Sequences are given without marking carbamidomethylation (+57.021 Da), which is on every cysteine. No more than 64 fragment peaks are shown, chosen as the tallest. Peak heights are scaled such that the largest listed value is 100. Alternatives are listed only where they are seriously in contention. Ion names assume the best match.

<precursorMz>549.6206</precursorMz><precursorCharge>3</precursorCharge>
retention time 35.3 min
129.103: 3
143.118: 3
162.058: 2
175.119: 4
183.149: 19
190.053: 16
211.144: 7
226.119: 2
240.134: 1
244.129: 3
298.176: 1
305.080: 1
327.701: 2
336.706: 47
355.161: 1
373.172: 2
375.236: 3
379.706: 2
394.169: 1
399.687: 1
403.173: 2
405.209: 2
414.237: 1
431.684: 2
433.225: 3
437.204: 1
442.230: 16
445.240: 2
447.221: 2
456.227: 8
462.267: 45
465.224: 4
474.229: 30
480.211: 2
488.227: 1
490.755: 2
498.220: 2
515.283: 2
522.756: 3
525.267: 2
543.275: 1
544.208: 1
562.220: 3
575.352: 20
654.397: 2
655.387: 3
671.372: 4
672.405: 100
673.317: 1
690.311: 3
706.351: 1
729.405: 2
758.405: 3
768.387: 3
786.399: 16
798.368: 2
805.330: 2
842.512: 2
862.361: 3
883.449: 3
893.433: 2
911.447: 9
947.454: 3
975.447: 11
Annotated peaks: y1 +R (175.119), y3 +SL (375.236), y4 +S (462.267), y5 +I (575.352), y6 +P (672.405), y6++ (336.706), y8 +GI (842.512), y13++ (729.405), b1 +[+42.0106]-M[+15.9949] (190.053), b2 +D (305.080), b4 +KE (562.220), b5 +K (690.311), b6++ +D (403.173), b7 +G (862.361), b7++ (431.684), b8 +I (975.447), b8++ (488.227), y4-NH3 (445.240), y6-H2O (654.397), y6-H2O++ (327.701), b4-CH4SO (498.220), b4-H2O (544.208), b6-H2O++ (394.169), b7-CH4SO (798.368), b8-CH4SO (911.447), a1 (162.058), a8 (947.454), IP-CO internal (183.149), IP internal (211.144), DK internal (244.129), PIS internal (298.176), DKE-H2O internal (355.161), DKE internal (373.172), KDGI internal (414.237)
Assignment: [+42.0106]-M[+15.9949]DKEKDGIPISSLR 0.99
Chemical formula: C69H119N19O25S | Intensity explained: 72% | Taxon: Homo sapiens | Precursor neutral mass: 1645.840 Da

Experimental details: Sample origin: Homo sapiens. Digest: trypsin. How were the ions fragmented? By HCD.